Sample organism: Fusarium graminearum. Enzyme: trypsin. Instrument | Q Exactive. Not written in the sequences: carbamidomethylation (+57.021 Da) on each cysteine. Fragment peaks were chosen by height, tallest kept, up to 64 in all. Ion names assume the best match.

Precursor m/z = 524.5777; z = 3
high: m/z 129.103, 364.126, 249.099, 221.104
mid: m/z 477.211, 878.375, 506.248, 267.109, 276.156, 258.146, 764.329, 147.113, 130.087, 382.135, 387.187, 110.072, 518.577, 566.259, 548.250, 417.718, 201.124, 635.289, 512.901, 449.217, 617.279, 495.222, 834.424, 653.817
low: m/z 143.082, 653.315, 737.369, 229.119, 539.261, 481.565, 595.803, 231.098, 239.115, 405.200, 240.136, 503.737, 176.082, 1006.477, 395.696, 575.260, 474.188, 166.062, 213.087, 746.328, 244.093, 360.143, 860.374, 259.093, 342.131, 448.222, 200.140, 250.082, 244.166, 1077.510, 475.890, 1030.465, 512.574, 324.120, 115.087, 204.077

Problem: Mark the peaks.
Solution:
y1	147.113
y2	276.156
y3	405.200
y4	506.248
y5	635.289
y6	764.329
y7	878.375
y8	1006.477
y8(2+)	503.737
y9	1077.510
y9(2+)	539.261
y10(2+)	595.803
y11(2+)	653.315
y12(3+)	481.565
b2	267.109
b3	382.135
b4	495.222
b5	566.259
y1-H2O	129.103
y1-NH3	130.087
y2-H2O	258.146
y3-H2O	387.187
y5-H2O	617.279
y6-H2O	746.328
y7-H2O	860.374
b2-H2O	249.099
b3-H2O	364.126
b4-H2O	477.211
b5-H2O	548.250
b7-H2O(2+)	395.696
b10-H2O(2+)	575.260
a2	239.115
precursor-H2O(3+)	518.577
AK internal	200.140
DL-CO internal	201.124
ET-H2O internal	213.087
DL internal	229.119
ET internal	231.098
NE internal	244.093
EE internal	259.093
EET-H2O internal	342.131
EET internal	360.143
NEET internal	474.188
imm H	110.072
y11(2+) iso1	653.817

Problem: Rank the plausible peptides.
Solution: EHDLAKNEETEEK
Certainty: confident, 99%